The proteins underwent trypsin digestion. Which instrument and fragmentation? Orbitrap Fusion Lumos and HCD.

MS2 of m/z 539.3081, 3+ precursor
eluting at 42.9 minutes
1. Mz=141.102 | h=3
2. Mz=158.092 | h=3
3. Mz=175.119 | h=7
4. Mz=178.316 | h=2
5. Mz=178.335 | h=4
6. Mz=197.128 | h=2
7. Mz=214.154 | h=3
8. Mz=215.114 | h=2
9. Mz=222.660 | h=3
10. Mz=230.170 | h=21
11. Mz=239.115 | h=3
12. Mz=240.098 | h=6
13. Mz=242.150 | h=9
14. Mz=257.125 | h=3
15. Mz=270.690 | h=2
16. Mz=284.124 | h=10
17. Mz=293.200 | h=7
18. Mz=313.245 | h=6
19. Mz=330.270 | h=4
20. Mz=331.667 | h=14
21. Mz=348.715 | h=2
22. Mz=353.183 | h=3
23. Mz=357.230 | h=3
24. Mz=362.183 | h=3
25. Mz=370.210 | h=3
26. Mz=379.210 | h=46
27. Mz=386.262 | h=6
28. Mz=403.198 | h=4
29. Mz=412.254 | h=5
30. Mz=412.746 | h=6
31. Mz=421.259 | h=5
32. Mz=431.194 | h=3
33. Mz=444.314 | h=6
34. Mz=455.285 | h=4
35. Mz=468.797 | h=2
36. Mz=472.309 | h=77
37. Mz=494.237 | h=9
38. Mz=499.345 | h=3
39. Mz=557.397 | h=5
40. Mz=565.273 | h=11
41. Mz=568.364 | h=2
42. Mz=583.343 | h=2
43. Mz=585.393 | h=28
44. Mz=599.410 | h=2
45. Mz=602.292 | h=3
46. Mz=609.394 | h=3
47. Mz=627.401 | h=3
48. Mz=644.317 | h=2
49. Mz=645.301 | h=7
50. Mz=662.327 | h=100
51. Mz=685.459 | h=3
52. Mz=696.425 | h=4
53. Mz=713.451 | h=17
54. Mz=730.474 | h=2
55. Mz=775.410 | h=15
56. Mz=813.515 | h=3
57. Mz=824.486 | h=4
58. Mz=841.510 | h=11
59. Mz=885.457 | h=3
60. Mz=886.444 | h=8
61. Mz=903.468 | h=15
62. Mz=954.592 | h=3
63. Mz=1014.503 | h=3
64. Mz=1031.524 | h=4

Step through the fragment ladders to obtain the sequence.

Precursor (3+) at m/z 539.3081: neutral mass 1614.902 Da.

y fragments, read from the C-terminus, starting with one water and one proton (19.018):
y1 175.119: +156.101 = R
y3 379.210: +204.091 = possibly F + G (order not shown)
y4 494.237: +115.027 = D
y5 565.273: +71.036 = A
y6 662.327: +97.054 = P
y7 775.410: +113.083 = L/I
y8 903.468: +128.058 = Q
y9 1031.524: +128.056 = Q
Spacing between the final y ion and MH+: 584.39 = an unassigned stretch

b-ion series, N-terminus onward, starting at 1.007 (a proton):
b2 472.309: +471.302 = possibly K(+229.16) + N (order not shown)
b3 585.393: +113.084 = L/I
b4 713.451: +128.058 = Q
b5 841.510: +128.059 = Q
b6 954.592: +113.082 = L/I

Together the steps give [471.302]LQQLPAD[204.091]R, with each open stretch written as its mass. Mass does not tell L from I, so L stands for either.

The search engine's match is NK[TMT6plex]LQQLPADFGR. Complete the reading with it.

471.302 Da is NK[TMT6plex], whose residues add up to 471.301.
204.091 Da is FG, whose residues add up to 204.090.
Calculated mass 1614.904 Da; observed 1614.902 Da.

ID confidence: confident
Assigned peaks:
158.092: y1-17
175.119: y1
214.154: LQ-28 internal
215.114: y2-17
230.170: cleaved tag
242.150: LQ internal
257.125: QQ internal
284.124: PAD internal
293.200: b3(2+)
331.667: y6(2+)
348.715: b4-17(2+)
357.230: b4(2+)
362.183: y3-17
370.210: LQQ internal
379.210: y3
412.254: b5-18(2+)
412.746: b5-17(2+)
421.259: b5(2+)
431.194: PADF internal
444.314: a2
455.285: b2-17
468.797: b6-18(2+)
472.309: b2
494.237: y4
557.397: a3
565.273: y5
568.364: b3-17
585.393: b3
599.410: K[TMT6plex]LQ internal
644.317: y6-18
645.301: y6-17
662.327: y6
685.459: a4
696.425: b4-17
713.451: b4
775.410: y7
813.515: a5
824.486: b5-17
841.510: b5
885.457: y8-18
886.444: y8-17
903.468: y8
954.592: b6
1014.503: y9-17
1031.524: y9